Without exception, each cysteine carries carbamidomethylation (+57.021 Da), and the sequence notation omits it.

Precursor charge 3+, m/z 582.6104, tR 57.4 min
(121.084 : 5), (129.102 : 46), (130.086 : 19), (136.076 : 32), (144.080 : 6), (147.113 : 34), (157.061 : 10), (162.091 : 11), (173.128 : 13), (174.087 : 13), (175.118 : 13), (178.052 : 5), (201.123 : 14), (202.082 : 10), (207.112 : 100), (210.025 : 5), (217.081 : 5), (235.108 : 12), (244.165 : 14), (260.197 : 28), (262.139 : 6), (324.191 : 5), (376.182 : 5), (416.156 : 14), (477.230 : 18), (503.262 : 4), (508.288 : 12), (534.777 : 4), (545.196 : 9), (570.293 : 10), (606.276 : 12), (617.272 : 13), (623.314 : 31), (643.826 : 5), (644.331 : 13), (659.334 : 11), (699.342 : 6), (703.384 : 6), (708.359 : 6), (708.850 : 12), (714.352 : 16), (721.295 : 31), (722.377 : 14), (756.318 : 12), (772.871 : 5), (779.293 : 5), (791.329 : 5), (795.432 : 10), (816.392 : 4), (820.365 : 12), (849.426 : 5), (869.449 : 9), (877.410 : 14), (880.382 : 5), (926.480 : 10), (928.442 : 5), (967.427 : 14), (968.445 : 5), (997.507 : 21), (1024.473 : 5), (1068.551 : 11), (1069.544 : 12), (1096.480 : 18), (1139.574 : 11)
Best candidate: NSEEFAAAMSRYELK [99%]
Modifications: none; Elemental formula: C75H116N20O26S; Monoisotopic mass: 1744.8090 Da; Bond coverage: 11 of 14; From protein: Apolipoprotein B-100 (APOB, P04114); Protein's organism: Homo sapiens; Residues whose order the peaks leave open: S10-E13
Fragment assignments: 147.113 (y1), 260.197 (y2), 795.432 (y6), 926.480 (y7), 997.507 (y8), 1068.551 (y9), 534.777 (y9²⁺), 1139.574 (y10), 570.293 (y10²⁺), 643.826 (y11²⁺), 708.359 (y12²⁺), 772.871 (y13²⁺), 816.392 (y14²⁺), 202.082 (b2), 129.102 (y1-H2O), 130.086 (y1-NH3), 699.342 (y12-H2O²⁺), 174.087 (a2), 136.076 (Y immonium)

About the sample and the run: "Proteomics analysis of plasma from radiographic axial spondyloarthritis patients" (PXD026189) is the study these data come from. The analysed material came from Homo sapiens. Experimental condition: material: depleted plasma; time: baseline; treatment: none (pre-treatment); clinical group: axial spondyloarthritis, responder. Digest: trypsin. Data were collected on Q Exactive HF.